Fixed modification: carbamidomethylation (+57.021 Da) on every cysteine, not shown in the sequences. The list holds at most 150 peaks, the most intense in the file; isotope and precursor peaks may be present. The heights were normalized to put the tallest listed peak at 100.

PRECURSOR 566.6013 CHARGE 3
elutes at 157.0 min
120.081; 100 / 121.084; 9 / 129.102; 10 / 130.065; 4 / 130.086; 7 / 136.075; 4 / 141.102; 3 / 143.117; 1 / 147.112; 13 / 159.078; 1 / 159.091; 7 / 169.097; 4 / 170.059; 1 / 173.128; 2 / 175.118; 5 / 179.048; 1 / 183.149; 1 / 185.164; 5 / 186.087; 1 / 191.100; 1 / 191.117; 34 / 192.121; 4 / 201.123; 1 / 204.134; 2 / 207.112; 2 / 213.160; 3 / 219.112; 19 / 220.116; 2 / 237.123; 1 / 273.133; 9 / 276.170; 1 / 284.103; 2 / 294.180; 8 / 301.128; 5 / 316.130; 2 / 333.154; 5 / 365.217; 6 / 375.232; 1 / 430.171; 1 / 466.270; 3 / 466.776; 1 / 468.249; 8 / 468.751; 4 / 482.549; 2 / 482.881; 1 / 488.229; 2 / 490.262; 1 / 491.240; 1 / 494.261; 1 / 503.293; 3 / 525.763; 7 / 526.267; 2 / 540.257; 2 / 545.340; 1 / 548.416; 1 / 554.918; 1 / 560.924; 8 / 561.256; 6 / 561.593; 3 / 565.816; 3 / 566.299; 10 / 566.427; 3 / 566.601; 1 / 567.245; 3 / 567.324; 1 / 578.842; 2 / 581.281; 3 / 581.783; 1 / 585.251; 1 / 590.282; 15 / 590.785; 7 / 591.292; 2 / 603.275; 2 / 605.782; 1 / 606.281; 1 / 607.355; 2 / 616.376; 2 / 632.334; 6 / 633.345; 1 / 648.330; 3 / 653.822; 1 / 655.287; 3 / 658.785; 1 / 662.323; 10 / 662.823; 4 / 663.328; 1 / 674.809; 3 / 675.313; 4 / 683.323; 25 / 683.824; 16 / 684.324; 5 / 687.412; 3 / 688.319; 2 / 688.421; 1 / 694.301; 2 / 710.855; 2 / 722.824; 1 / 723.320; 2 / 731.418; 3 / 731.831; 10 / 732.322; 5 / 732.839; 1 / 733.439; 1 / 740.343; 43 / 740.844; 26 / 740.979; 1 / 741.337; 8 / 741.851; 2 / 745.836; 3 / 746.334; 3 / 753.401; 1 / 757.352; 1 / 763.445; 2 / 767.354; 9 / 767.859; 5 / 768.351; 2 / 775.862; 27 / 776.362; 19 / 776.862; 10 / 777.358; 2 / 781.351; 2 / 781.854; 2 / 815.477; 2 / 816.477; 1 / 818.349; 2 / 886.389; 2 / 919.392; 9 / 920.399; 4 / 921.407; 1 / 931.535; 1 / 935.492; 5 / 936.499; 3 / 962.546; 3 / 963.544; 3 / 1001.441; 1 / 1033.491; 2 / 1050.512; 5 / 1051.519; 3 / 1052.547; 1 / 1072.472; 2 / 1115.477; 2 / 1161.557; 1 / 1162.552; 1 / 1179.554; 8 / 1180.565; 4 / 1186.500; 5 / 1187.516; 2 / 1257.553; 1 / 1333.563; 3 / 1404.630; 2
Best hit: FANWEDGDRIEAFK
Reliability: 0.99
Modifications: none | Elemental formula: C77H108N20O24 | Monoisotopic mass: 1696.7845 Da | Error: -1.4 ppm | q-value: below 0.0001 | Observed mass: 1696.782 Da | Order taken from the database: G7-D8, R9-I10
Labelled peaks: 120.081: imm F; 121.084: imm F M+1; 129.102: y1-H2O; 130.086: y1-NH3; 147.112: y1; 159.091: imm W; 186.087: int(AN); 191.117: a2; 192.121: a2 M+1; 219.112: b2; 220.116: b2 M+1; 273.133: int(NW-CO); 276.170: y2-H2O; 294.180: y2; 301.128: int(NW); 316.130: b3-NH3; 333.154: b3; 365.217: y3; 430.171: int(NWE); 468.249: y8^2; 468.751: y8^2 M+1; 494.261: y4; 525.763: y9^2; 526.267: y9^2 M+1; 560.924: p-NH3^3; 561.256: p-NH3^3 M+1; 561.593: p-NH3^3 M+2; 566.601: p^3; 581.281: y10-H2O^2; 581.783: y10-H2O^2 M+1; 590.282: y10^2; 590.785: y10^2 M+1; 591.292: y10^2 M+2; 674.809: y11-NH3^2; 675.313: y11-NH3^2 M+1; 683.323: y11^2; 683.824: y11^2 M+1; 684.324: y11^2 M+2; 694.301: b12-NH3^2; 731.831: y12-NH3^2; 740.343: y12^2; 740.844: y12^2 M+1; 763.445: y6; 767.354: y13-NH3^2; 767.859: y13-NH3^2 M+1; 775.862: y13^2; 776.362: y13^2 M+1; 776.862: y13^2 M+2; 777.358: y13^2 M+3; 935.492: y8; 936.499: y8 M+1; 1033.491: y9-NH3; 1050.512: y9; 1051.519: y9 M+1; 1161.557: y10-H2O; 1162.552: y10-H2O M+1; 1179.554: y10; 1180.565: y10 M+1; 1333.563: b11

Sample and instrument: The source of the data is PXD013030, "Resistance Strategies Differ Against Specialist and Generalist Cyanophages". Digestion enzyme: trypsin. The spectra come from Q Exactive, and fragmentation was by HCD.